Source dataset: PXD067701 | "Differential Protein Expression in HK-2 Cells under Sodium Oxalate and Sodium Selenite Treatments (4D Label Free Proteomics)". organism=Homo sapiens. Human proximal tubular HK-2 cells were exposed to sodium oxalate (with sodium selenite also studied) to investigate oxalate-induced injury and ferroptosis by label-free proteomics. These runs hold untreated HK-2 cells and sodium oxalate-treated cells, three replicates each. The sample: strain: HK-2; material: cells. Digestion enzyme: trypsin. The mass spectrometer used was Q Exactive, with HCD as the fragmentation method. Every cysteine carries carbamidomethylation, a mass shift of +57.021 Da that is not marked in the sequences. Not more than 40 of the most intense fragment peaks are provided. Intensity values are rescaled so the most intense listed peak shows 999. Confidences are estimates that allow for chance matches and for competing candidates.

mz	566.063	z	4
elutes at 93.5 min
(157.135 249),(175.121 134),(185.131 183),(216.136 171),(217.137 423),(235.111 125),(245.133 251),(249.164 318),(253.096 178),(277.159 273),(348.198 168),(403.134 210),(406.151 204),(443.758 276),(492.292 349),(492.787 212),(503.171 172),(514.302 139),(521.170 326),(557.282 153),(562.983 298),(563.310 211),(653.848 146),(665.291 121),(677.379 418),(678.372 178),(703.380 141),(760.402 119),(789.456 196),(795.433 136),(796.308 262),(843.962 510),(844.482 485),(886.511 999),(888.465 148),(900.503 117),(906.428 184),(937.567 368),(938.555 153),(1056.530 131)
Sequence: DHLEWDLTVSKPLNVELPR, probability 45%
Peak annotations:
- 175.12: y1
- 253.10: b2
- 514.30: y4